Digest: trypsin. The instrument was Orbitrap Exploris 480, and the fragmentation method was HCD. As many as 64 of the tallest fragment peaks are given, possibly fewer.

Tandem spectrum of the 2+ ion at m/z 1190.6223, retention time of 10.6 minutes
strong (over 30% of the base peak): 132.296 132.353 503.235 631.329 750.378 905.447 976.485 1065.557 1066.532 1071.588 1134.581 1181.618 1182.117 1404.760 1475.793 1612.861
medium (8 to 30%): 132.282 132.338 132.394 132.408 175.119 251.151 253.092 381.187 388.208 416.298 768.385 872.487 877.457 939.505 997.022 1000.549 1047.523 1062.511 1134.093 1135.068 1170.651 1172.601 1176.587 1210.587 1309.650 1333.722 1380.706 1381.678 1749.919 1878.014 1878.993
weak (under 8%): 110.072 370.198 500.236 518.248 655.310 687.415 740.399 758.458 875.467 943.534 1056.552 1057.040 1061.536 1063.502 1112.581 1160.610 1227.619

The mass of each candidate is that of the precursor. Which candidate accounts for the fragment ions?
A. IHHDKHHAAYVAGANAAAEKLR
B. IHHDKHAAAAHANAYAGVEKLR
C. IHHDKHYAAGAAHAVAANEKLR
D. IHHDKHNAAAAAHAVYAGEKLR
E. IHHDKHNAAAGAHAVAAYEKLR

Final answer: A, IHHDKHHAAYVAGANAAAEKLR. Looking at matched b and y ions, we get 31 for A, 15 for B, 15 for C, 15 for D and 15 for E.

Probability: 99%
Peak labels: 110.07 [imm H] | 175.12 [y1] | 251.15 [b2] | 253.09 [int HD] | 370.20 [b3-H2O] | 381.19 [int HDK] | 388.21 [b3] | 416.30 [y3] | 503.24 [b4] | 518.25 [int HHDK] | 631.33 [b5] | 687.42 [y6] | 740.40 [a6] | 750.38 [b6-H2O] | 758.46 [y7] | 768.39 [b6] | 872.49 [y8] | 875.47 [y17++] | 877.46 [a7] | 905.45 [b7] | 939.51 [y18++] | 943.53 [y9] | 976.49 [b8] | 997.02 [y19++] | 1000.55 [y10] | 1047.52 [b9] | 1056.55 [y20-H2O++] | 1057.04 [y20-NH3++] | 1065.56 [y20++] | 1071.59 [y11] | 1134.09 [y21++] | 1170.65 [y12] | 1181.62 [prec-H2O++] | 1182.12 [prec-NH3++] | 1210.59 [b10] | 1309.65 [b11] | 1333.72 [y13] | 1380.71 [b12] | 1404.76 [y14] | 1475.79 [y15] | 1612.86 [y16] | 1749.92 [y17] | 1878.01 [y18]